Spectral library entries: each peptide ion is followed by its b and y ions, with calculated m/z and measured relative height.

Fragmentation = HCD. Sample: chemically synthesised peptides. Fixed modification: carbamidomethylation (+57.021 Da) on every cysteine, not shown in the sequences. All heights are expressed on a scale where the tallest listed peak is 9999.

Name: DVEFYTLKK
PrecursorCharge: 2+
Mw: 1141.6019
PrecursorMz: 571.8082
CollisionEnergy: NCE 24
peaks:
928.514 = 9848 = y7; 868.409 = 766 = b7; 799.471 = 6830 = y6; 652.403 = 2793 = y5; 514.295 = 4419 = y8 2+; 491.214 = 1243 = b4; 489.340 = 1350 = y4; 464.761 = 7475 = y7 2+
388.292 = 521 = y3; 344.145 = 6669 = b3; 275.208 = 1409 = y2; 215.103 = 9999 = b2; 147.113 = 3381 = y1
//

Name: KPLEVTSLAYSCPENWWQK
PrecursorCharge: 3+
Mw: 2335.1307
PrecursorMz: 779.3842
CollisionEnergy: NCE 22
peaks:
1468.631 = 150 = y11; 1397.594 = 591 = y10; 1349.677 = 1117 = b12; 1234.531 = 1892 = y9; 1189.646 = 1145 = b11; 1147.499 = 1881 = y8; 1102.614 = 1625 = b10; 1095.520 = 220 = b18 2+
1031.491 = 236 = b17 2+; 987.468 = 9999 = y7; 939.551 = 4030 = b9; 938.451 = 537 = b16 2+; 890.416 = 343 = y6; 868.514 = 1150 = b8; 845.411 = 119 = b15 2+; 761.373 = 1043 = y5
755.430 = 363 = b7; 734.819 = 114 = y11 2+; 699.301 = 793 = y10 2+; 675.342 = 532 = b12 2+; 668.398 = 143 = b6; 647.330 = 626 = y4; 617.769 = 567 = y9 2+; 595.327 = 940 = b11 2+
574.253 = 1919 = y8 2+; 567.350 = 259 = b5; 551.811 = 986 = b10 2+; 494.238 = 4108 = y7 2+; 470.279 = 1064 = b9 2+; 468.282 = 289 = b4; 461.251 = 1233 = y3; 434.761 = 111 = b8 2+
275.171 = 738 = y2; 147.113 = 904 = y1
//

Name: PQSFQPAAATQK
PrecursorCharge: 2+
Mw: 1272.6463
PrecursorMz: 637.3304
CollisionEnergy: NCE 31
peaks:
1176.601 = 597 = y11; 1048.542 = 6918 = y10; 999.489 = 271 = b10; 961.510 = 1826 = y9; 898.442 = 439 = b9; 827.405 = 431 = b8; 814.442 = 1428 = y8; 756.367 = 323 = b7
686.383 = 9999 = y7; 588.804 = 515 = y11 2+; 588.278 = 2187 = b5; 518.293 = 1015 = y5; 460.219 = 1026 = b4; 447.256 = 1395 = y4; 376.219 = 1618 = y3; 313.151 = 2744 = b3
275.171 = 831 = y2; 226.119 = 7685 = b2; 147.113 = 1016 = y1
//

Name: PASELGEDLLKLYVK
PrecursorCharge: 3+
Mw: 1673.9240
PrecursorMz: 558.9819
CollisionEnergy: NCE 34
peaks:
1290.767 = 1522 = y11; 1177.683 = 4890 = y10; 1153.610 = 386 = b11; 1120.661 = 1075 = y9; 1025.515 = 1184 = b10; 991.619 = 2654 = y8; 912.431 = 1366 = b9; 876.592 = 1852 = y7
799.347 = 5122 = b8; 789.443 = 6303 = y14 2+; 763.508 = 5986 = y6; 753.924 = 8847 = y13 2+; 715.382 = 525 = b13 2+; 710.408 = 1926 = y12 2+; 684.320 = 1163 = b7; 650.424 = 7040 = y5
645.887 = 8002 = y11 2+; 633.851 = 1704 = b12 2+; 589.345 = 5195 = y10 2+; 577.309 = 316 = b11 2+; 560.834 = 706 = y9 2+; 555.277 = 909 = b6; 522.329 = 5385 = y4; 498.256 = 2600 = b5
496.313 = 2325 = y8 2+; 438.799 = 2274 = y7 2+; 409.245 = 4094 = y3; 385.172 = 4675 = b4; 382.257 = 1232 = y6 2+; 325.715 = 712 = y5 2+; 256.129 = 2968 = b3; 246.181 = 4897 = y2
169.097 = 9999 = b2; 147.113 = 8866 = y1
//

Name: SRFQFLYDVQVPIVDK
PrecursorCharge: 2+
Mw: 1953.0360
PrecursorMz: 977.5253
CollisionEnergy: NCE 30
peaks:
1692.911 = 365 = b14; 1593.842 = 395 = b13; 1383.706 = 6000 = b11; 1284.637 = 2727 = b10; 1156.579 = 954 = b9; 1057.510 = 3335 = b8; 942.483 = 762 = b7; 897.540 = 1219 = y8
779.420 = 783 = b6; 692.356 = 892 = b11 2+; 670.413 = 942 = y6; 642.822 = 444 = b10 2+; 578.793 = 1075 = b9 2+; 571.345 = 9999 = y5; 529.259 = 263 = b8 2+; 361.208 = 2863 = y3
262.140 = 3213 = y2; 147.113 = 1507 = y1
//

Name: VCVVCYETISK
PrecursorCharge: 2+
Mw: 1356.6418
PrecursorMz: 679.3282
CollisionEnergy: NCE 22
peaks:
1258.581 = 505 = y10; 1211.543 = 68 = b10; 1124.511 = 219 = b9; 1098.550 = 8720 = y9; 1011.427 = 137 = b8; 999.482 = 8251 = y8; 910.380 = 300 = b7; 900.413 = 5795 = y7
781.337 = 263 = b6; 740.383 = 1648 = y6; 629.794 = 3835 = y10 2+; 618.274 = 485 = b5; 577.319 = 814 = y5; 549.779 = 331 = y9 2+; 500.244 = 106 = y8 2+; 458.243 = 2107 = b4
448.277 = 954 = y4; 359.175 = 6962 = b3; 347.229 = 381 = y3; 260.106 = 9999 = b2; 234.145 = 1499 = y2; 147.113 = 323 = y1
//